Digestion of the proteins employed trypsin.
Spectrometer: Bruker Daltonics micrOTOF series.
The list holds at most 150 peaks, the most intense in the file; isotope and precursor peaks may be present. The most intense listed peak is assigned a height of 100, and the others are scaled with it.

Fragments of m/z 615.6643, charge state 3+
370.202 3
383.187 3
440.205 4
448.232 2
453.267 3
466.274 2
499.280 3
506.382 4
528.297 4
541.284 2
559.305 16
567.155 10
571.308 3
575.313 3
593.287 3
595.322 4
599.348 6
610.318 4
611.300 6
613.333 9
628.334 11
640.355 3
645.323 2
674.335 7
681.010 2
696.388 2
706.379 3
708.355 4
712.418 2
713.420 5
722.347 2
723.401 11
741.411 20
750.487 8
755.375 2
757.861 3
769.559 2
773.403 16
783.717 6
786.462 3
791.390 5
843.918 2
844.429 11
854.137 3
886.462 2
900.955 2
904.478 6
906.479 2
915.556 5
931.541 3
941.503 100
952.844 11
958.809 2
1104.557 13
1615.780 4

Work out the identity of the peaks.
[(559.305, "y5"), (674.335, "y6 +D"), (773.403, "y7 +V"), (844.429, "y8 +A"), (941.503, "y9 +P"), (1104.557, "y10 +Y"), (571.308, "b5"), (628.334, "b6 +G"), (741.411, "b7 +I"), (904.478, "b8 +Y"), (610.318, "b6-H2O"), (611.300, "b6-NH3"), (723.401, "b7-H2O"), (886.462, "b8-H2O"), (713.420, "a7")]

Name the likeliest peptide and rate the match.
  QISELGIYPAVDPLDSK - 99%

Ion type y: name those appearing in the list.
y5, y6, y7, y8, y9 and y10.

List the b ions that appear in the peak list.
b5, b6, b7 and b8.

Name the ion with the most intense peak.
Ion: y9. m/z: 941.503. Corresponds to the last 9 residues (PAVDPLDSK), charge 1+.

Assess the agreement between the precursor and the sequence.
With a calculated m/z of 615.6595, the error comes to +7.8 ppm.